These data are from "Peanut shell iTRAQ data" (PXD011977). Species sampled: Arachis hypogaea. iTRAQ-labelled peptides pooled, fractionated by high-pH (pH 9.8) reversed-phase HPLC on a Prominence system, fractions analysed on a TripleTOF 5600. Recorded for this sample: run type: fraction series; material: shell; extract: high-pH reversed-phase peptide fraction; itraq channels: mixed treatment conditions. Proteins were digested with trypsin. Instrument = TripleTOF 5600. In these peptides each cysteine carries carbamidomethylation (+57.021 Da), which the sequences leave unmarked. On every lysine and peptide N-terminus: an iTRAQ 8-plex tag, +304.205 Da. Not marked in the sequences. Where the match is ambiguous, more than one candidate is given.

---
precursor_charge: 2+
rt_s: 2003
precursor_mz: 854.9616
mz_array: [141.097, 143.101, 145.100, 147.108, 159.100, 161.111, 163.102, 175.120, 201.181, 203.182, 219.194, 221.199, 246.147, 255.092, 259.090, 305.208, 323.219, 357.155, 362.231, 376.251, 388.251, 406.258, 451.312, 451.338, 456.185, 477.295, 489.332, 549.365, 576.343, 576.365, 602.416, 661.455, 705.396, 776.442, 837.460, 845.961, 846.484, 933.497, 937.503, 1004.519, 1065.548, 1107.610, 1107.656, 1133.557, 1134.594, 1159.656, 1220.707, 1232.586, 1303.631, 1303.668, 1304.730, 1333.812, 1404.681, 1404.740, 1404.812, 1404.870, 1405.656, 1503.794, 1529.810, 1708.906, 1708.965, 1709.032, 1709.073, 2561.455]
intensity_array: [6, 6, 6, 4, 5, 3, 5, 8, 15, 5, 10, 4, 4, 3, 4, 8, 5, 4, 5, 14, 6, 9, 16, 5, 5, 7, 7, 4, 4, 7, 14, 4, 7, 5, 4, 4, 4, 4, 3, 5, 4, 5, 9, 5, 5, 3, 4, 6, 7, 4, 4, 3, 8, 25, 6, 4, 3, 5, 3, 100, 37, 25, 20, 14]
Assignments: 175.120: y1 | 1004.519: y9 | 1133.557: y10 | 1303.668: y12 | 406.258: b1 | 477.295: b2 | 576.365: b3 | 705.396: b4 | 776.442: b5 | 845.961: p-18^2+ | 1708.906: p
Assignment: TAVEAEMNSIIAR
Conf.: good, 90%
Theoretical neutral mass: 1707.9132 Da; Error: -2.7 ppm; Matched intensity: 29%; Bonds covered: 6 of 12; Residues whose order the peaks leave open: E6-A12